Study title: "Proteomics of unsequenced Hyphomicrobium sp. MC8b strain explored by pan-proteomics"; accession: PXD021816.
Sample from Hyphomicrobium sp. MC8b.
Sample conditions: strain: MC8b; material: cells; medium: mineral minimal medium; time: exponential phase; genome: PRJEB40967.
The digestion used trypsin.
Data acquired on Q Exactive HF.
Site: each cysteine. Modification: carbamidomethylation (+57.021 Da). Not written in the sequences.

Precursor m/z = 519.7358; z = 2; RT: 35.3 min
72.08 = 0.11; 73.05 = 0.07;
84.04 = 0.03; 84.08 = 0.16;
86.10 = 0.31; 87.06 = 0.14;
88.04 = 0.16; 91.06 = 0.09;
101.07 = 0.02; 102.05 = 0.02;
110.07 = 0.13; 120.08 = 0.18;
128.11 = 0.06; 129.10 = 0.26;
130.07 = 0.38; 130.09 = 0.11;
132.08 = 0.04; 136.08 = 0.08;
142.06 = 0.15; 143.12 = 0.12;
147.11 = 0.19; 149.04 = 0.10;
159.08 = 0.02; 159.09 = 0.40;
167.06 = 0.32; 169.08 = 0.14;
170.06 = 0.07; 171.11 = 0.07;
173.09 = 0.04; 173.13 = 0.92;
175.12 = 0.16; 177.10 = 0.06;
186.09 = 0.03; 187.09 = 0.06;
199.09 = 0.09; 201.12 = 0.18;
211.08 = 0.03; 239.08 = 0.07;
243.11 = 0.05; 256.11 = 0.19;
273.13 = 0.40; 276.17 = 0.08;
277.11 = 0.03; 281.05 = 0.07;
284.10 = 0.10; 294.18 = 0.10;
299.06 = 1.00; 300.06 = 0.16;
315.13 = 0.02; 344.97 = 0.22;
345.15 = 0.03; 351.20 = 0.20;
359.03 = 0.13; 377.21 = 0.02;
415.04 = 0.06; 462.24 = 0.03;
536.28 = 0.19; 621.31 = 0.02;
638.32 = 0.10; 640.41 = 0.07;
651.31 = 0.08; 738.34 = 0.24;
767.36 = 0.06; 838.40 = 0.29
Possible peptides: {"NWSDGQGFK": "high"}
Modified residues: none | Molecular formula: C46H63N13O15 | Error: +0.4 ppm | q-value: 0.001
Interpreted peaks: 147.11: y1+, 294.18: y2+, 351.20: y3+, 536.28: y5+, 651.31: y6+, 738.34: y7+, 129.10: y1-H2O+, 130.09: y1-NH3+, 462.24: y4-NH3+, 284.10: b2-NH3+, 87.06: a1+, 273.13: a2+, 243.11: internal GQG, 84.04: immonium Q-NH3, 84.08: immonium K-NH3, 88.04: immonium D, 101.07: immonium Q, 120.08: immonium F, 159.09: immonium W